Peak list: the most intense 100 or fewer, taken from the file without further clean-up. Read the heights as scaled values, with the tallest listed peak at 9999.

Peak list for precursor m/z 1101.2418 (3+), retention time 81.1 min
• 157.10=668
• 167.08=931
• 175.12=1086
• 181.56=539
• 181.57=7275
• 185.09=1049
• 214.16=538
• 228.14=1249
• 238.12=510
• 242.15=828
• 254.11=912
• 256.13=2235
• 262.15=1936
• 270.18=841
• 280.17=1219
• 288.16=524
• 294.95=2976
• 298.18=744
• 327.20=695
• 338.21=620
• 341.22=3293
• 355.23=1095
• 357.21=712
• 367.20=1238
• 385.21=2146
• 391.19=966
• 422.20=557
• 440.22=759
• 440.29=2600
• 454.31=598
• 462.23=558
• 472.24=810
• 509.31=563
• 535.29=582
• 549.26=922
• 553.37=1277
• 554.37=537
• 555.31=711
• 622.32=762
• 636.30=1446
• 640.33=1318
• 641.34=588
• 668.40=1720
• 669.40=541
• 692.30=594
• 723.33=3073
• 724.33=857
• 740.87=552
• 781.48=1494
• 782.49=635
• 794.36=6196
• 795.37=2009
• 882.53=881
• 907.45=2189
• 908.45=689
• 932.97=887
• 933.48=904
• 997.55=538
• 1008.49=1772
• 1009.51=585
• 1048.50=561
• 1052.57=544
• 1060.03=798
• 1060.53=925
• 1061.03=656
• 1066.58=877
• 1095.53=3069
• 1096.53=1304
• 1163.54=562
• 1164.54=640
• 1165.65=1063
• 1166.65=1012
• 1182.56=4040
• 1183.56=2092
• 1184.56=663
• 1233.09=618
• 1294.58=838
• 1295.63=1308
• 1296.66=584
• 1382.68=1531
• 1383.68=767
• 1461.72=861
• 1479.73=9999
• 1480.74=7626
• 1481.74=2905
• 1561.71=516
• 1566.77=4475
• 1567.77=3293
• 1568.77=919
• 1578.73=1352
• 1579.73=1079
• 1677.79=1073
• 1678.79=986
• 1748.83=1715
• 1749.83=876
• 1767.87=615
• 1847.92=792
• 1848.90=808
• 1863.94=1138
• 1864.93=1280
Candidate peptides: {"LGK[Acetyl]VIDLTDSVPASPSLSPSLSSTIASSSAESR": 0.98}
Modified residues: acetylation on K3; Calculated mass: 3300.6937 Da; Precursor mass error: +3.0 ppm; Share of listed intensity explained: 72%; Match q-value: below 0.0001; Taxon: Saccharomyces cerevisiae
Annotation: y1 = 175.12 | y2 = 262.15 | y3 = 391.19 | y4 = 462.23 | y5 = 549.26 | y6 = 636.30 | y7 = 723.33 | y8 = 794.36 | y9 = 907.45 | y10 = 1008.49 | y11 = 1095.53 | y12 = 1182.56 | y14 = 1382.68 | y15 = 1479.73 | y16 = 1566.77 | y19 = 1863.94 | y22 2+ = 1060.03 | b3 = 341.22 | b4 = 440.29 | b5 = 553.37 | b6 = 668.40 | b7 = 781.48 | b8 = 882.53 | b9 = 997.55 | y12-H2O = 1164.54 | y15-H2O = 1461.72 | b10-H2O = 1066.58 | b11-H2O = 1165.65 | internal-SP-CO = 157.10 | internal-SP-H2O = 167.08 | internal-SP = 185.09 | internal-GK[Acetyl] = 228.14 | internal-PAS-H2O = 238.12 | internal-PAS = 256.13 | internal-K[Acetyl]V = 270.18 | internal-PSL-H2O = 280.17 | internal-SLS = 288.16 | internal-PSL = 298.18 | internal-GK[Acetyl]V = 327.20 | internal-SPSL = 385.21 | internal-PASPS = 440.22 | internal-PSLSS = 472.24 | b5 M+1 = 554.37 | b6 M+1 = 669.40 | y7 M+1 = 724.33 | b7 M+1 = 782.49 | y8 M+1 = 795.37 | y9 M+1 = 908.45 | y22 2+ M+1 = 1060.53 | y22 2+ M+2 = 1061.03 | y11 M+1 = 1096.53 | b11-H2O M+1 = 1166.65 | y12 M+1 = 1183.56 | y12 M+2 = 1184.56 | y14 M+1 = 1383.68 | y15 M+1 = 1480.74 | y15 M+2 = 1481.74 | y16 M+1 = 1567.77 | y16 M+2 = 1568.77 | y19 M+1 = 1864.93

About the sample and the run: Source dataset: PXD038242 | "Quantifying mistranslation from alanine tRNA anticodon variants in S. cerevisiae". Sample origin: Saccharomyces cerevisiae. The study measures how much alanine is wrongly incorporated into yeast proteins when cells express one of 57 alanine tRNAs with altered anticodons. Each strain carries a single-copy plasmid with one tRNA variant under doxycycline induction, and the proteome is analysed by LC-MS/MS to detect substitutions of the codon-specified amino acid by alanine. Experimental condition: material: cells; medium: medium lacking leucine and uracil. The peptides come from proteins digested with trypsin. Note that the data were acquired on Orbitrap Eclipse with HCD fragmentation.